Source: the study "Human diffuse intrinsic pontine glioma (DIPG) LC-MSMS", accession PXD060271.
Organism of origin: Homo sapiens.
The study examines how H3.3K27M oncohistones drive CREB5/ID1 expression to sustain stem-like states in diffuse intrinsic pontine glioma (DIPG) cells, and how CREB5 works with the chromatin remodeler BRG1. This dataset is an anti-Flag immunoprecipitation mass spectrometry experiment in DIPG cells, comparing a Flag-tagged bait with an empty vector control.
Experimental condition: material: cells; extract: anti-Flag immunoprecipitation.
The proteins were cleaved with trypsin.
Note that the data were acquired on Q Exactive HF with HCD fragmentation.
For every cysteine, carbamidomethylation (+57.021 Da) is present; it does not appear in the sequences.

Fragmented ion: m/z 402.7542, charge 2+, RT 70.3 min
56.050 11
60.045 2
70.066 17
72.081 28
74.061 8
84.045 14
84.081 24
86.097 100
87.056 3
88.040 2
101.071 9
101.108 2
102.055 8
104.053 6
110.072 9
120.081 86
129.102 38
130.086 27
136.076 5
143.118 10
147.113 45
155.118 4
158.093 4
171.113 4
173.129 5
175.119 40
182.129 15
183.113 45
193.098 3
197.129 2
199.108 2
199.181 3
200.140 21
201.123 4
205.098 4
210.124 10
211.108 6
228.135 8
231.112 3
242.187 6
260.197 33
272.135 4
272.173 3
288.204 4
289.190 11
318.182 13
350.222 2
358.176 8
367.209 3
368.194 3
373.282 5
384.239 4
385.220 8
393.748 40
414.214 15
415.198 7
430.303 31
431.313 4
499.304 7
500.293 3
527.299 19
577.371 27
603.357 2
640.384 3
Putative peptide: QVFGILK (99%)
Mods: none
Elemental formula: C39H65N9O9
Theoretical neutral mass: 803.4905 Da
Error: +4.1 ppm
Share of listed intensity explained: 73%
Bonds covered: 5 of 6
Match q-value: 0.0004
Precursor neutral mass: 803.494 Da
Residues the ladder does not order: Q1-V2
Annotation: Imm-V at 72.081, Imm-Q-NH3 at 84.045, Imm-K-NH3 at 84.081, Imm-L/I at 86.097, a1 at 101.071, Imm-K at 101.108, Imm-F at 120.081, y1-H2O at 129.102, y1-NH3 at 130.086, internal GI-CO at 143.118, y1 at 147.113, internal GI at 171.113, a2 at 200.140, internal FG at 205.098, b2-H2O at 210.124, b2-NH3 at 211.108, b2 at 228.135, y2-H2O at 242.187, y2 at 260.197, y5^2 at 289.190, internal FGI at 318.182, b3-NH3 at 358.176, y3 at 373.282, p-H2O^2 at 393.748, b4-H2O at 414.214, b4-NH3 at 415.198, y4 at 430.303, b5-H2O at 527.299, y5 at 577.371, b6-H2O at 640.384